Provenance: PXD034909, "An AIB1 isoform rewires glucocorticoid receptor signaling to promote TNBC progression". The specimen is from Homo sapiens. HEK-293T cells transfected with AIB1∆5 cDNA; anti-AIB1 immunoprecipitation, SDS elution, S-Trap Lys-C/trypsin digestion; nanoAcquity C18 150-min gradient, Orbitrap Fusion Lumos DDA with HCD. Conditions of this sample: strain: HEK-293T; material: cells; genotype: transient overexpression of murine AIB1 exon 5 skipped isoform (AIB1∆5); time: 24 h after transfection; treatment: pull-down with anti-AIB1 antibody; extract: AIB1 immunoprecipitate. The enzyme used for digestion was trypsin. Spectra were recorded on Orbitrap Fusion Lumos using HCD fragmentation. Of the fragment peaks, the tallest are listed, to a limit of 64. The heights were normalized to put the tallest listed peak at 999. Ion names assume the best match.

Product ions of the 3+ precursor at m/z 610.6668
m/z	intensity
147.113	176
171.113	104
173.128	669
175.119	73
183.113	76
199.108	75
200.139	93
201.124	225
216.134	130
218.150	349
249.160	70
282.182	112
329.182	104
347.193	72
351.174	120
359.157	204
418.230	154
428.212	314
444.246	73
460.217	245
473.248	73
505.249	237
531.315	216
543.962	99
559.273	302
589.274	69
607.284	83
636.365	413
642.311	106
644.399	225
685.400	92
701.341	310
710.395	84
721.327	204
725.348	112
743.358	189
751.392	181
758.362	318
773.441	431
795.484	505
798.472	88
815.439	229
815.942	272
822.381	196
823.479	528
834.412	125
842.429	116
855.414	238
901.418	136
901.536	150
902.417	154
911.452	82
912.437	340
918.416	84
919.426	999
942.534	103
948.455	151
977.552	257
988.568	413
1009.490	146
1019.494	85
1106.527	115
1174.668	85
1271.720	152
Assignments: nothing assigned
Peptide: unknown
Precursor neutral mass: 1828.979 Da